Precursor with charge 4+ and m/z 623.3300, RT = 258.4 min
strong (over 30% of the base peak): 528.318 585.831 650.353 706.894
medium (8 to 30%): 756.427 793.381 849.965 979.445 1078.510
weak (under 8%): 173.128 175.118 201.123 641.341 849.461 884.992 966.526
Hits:
1. LSDDKYAWVLEDGAELVAALRR [90%]
Elemental formula: C111H176N30O35; Calculated monoisotopic mass: 2489.2914 Da; Intensity explained: 96%; Bonds covered: 10 of 21; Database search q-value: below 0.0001; Protein: Ribonuclease D (rnd, Q88E75); Neutral mass: 2489.291 Da
Peak assignments:
y13 2+ 706.894
y12 2+ 650.353
y11 2+ 585.831
y10 2+ 528.318
y14 2+ 756.427
b8 979.445
b9 1078.510
y15 2+ iso1 849.965
y16 2+ 884.992
a2 173.128
y12-H2O 2+ 641.341
y15 2+ 849.461
y17 2+ 966.526
y1 175.118
b2 201.123

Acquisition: Species: Pseudomonas putida KT2440. Sample conditions: strain: PaW85 (KT2440 isogenic); material: whole cells; genotype: wild type; medium: M9 glucose + casamino acids; time: mid-log phase. The digest was prepared with trypsin. Data acquired on LTQ Orbitrap XL.